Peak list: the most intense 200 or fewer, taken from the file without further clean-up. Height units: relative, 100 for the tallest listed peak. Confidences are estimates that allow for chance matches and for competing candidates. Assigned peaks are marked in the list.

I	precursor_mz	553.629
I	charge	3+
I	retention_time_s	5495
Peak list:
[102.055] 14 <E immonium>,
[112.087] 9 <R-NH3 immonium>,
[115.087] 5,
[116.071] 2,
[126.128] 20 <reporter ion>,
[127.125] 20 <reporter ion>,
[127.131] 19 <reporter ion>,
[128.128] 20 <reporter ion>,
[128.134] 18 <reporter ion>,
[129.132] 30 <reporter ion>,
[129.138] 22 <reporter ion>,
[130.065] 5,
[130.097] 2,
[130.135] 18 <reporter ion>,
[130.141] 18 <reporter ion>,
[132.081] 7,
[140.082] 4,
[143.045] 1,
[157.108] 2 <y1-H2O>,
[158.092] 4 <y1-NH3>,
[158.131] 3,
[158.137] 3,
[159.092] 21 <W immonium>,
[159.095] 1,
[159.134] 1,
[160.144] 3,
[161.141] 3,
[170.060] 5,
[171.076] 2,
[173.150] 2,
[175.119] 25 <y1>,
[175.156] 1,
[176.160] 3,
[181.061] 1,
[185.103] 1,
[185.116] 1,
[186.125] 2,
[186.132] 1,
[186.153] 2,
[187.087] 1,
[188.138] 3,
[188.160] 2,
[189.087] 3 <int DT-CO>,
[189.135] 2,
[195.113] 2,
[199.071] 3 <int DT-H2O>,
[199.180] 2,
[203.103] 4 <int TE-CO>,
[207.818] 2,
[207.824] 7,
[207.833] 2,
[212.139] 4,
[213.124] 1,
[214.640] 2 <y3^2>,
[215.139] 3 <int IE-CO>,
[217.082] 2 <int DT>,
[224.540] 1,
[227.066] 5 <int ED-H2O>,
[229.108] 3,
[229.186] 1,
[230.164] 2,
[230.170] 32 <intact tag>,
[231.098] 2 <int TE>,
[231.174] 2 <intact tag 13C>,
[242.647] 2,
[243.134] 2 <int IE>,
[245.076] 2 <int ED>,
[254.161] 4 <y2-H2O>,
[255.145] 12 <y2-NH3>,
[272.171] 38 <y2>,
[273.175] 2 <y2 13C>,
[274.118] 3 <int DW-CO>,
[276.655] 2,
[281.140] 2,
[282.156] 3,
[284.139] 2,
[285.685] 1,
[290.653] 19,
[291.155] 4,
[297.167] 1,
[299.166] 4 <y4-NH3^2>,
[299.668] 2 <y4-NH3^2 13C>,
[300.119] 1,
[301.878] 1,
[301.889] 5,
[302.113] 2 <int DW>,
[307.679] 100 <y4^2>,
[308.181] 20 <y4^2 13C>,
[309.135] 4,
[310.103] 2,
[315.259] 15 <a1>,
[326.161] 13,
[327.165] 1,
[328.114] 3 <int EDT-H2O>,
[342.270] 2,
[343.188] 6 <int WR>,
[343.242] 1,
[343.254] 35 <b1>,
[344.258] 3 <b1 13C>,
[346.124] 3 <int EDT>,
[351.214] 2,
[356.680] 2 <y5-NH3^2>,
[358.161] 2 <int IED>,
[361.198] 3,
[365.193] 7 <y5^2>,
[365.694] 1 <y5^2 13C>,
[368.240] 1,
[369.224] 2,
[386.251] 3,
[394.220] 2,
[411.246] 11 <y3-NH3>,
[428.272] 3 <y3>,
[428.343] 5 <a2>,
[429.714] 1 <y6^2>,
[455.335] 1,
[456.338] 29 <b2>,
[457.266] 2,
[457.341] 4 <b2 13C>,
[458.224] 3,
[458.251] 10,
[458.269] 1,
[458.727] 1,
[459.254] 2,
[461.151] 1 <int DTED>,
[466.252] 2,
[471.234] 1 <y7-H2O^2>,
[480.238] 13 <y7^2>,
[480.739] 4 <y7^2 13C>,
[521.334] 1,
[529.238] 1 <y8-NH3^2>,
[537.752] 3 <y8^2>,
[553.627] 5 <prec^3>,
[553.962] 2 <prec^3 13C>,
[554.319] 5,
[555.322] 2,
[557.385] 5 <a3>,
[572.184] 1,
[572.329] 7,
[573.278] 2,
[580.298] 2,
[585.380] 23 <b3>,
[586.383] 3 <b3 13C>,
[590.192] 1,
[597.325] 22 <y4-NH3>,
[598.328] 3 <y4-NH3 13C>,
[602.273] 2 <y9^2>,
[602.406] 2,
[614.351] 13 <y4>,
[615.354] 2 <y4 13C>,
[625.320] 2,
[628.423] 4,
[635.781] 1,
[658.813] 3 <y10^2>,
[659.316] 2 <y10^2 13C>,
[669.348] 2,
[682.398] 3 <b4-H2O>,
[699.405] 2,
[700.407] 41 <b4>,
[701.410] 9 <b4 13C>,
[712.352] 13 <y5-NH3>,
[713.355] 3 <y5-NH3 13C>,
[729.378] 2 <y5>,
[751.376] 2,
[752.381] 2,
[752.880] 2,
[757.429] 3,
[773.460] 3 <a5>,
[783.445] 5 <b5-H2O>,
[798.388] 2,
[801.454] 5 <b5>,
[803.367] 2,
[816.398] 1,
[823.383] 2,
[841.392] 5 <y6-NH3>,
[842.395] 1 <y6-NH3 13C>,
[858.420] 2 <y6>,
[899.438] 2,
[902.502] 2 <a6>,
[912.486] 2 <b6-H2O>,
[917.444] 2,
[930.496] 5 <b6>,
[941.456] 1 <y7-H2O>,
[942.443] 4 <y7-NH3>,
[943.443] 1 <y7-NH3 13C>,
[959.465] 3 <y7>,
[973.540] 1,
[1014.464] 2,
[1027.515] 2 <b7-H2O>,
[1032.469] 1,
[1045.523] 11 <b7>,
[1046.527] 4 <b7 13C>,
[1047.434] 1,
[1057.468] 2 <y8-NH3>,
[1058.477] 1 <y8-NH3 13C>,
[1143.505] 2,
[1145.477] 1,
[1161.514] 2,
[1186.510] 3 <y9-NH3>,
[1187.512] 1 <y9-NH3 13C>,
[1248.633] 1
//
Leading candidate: (tmt)-LIEDTEDWRPR
Confidence in the match: 99%
Modified residues: a TMT 6/10/11-plex tag on the N-terminus; Formula: C70[13C]4H116N19[15N]O23; Theoretical neutral mass: 1657.8627 Da; Intensity explained: 77%; From protein: PDZ and LIM domain protein 5 (Pdlim5, Q8CI51); Taxon: Mus musculus; Neutral mass: 1657.865 Da; Residues the ladder does not order: none

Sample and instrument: The sample was taken from Mus musculus. Sample details: material: heart; mixed conditions: sexes and strains or genotypes in one TMT set; fraction: 3. Enzyme: trypsin. Spectra were recorded on Q Exactive HF using HCD fragmentation.